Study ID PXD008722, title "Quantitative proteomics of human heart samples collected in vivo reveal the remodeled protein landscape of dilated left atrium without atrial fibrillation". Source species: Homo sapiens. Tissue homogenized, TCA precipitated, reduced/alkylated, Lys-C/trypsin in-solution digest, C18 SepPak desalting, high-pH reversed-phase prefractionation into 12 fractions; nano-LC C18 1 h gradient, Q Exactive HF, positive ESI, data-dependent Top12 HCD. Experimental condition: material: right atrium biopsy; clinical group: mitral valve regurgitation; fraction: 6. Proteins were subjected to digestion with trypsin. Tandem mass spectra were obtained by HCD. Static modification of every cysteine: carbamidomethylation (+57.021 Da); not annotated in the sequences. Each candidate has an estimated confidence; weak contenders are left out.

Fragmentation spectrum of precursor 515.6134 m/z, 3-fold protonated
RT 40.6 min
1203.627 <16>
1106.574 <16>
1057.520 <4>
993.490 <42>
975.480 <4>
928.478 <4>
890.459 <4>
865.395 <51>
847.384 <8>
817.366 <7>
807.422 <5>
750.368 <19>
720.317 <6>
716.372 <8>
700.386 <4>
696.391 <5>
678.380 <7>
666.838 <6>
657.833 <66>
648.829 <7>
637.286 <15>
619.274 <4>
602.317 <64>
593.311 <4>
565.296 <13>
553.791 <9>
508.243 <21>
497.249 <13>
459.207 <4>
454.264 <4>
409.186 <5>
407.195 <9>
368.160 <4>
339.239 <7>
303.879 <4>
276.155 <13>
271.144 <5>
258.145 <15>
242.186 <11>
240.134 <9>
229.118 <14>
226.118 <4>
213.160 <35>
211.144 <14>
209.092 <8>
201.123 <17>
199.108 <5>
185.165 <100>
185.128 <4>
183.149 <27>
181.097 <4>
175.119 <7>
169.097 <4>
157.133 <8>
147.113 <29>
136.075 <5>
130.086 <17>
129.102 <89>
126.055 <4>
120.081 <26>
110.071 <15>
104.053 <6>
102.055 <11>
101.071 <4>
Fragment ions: 102.055 = imm. E, 104.053 = imm. M, 129.102 = y1-H2O, 130.086 = y1-NH3, 147.113 = y1, 183.149 = internal-PL-CO, 185.165 = a2, 201.123 = internal-VE-CO, 211.144 = internal-PL, 213.160 = b2, 229.118 = internal-VE, 242.186 = internal-LK, 258.145 = y2-H2O, 276.155 = y2, 339.239 = internal-PLK, 407.195 = y3, 454.264 = internal-PLKD, 459.207 = internal-DIET, 497.249 = y8++, 508.243 = y4, 553.791 = y9++, 593.311 = y10-H2O++, 602.317 = y10++, 619.274 = y5-H2O, 637.286 = y5, 657.833 = y11-H2O++, 666.838 = y11++, 696.391 = internal-PLKDIE, 716.372 = y12++, 750.368 = y6, 847.384 = y7-H2O, 865.395 = y7, 975.480 = y8-H2O, 993.490 = y8, 1106.574 = y9, 1203.627 = y10
Possible sequences:
#1 IVEPLKDIETMEK, 99%
Precursor mass error: +1.1 ppm | Matched intensity: 81% | Backbone bonds with an ion: 12 of 12 | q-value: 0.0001 | Source protein: Titin (TTN, Q8WZ42) | Organism: Homo sapiens | Measured neutral mass: 1543.818 Da